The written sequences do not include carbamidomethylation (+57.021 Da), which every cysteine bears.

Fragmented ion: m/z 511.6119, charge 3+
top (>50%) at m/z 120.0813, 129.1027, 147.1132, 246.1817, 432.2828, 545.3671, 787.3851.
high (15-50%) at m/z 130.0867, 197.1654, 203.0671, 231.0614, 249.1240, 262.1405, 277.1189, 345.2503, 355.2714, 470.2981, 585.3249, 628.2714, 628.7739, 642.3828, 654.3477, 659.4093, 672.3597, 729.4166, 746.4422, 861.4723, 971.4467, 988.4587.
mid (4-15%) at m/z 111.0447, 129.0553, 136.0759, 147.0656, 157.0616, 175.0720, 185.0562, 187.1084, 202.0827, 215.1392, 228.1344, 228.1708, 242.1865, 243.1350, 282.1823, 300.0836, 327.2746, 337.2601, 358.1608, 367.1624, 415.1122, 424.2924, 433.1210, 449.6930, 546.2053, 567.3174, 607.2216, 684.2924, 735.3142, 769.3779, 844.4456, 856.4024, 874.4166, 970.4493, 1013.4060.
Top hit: KILDDSDSNLSVVK (prob. 50%); KIIDDSDSNLSVVK (prob. 50%)
The I/L forms fit the peaks equally well.
What each peak is (best match): 432.2828 (y4) | 129.1027 (y1-18) | 147.1132 (y1) | 246.1817 (y2) | 545.3671 (y5) | 787.3851 (b7) | 585.3249 (b5) | 746.4422 (y7) | 659.4093 (y6) | 355.2714 (b3) | 130.0867 (y1-17) | 470.2981 (b4) | 345.2503 (y3) | 988.4587 (b9) | 729.4166 (y7-17) | 672.3597 (b6) | 654.3477 (b6-18) | 861.4723 (y8) | 203.0671 (int. DS) | 642.3828 (y6-17) | 971.4467 (b9-18+i) | 231.0614 (int. DD) | 187.1084 (int. SV) | 856.4024 (b8-18) | 185.0562 (int. DS-18) | 202.0827 (int. SN) | 970.4493 (b9-18) | 844.4456 (y8-17) | 337.2601 (b3-18) | 874.4166 (b8) | 242.1865 (b2) | 175.0720 (int. DS-28) | 769.3779 (b7-18) | 567.3174 (b5-18) | 327.2746 (a3) | 433.1210 (int. DDSD) | 228.1708 (y2-18) | 228.1344 (int. NL)

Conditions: The sample was sourced from Homo sapiens. The fragments were produced by HCD.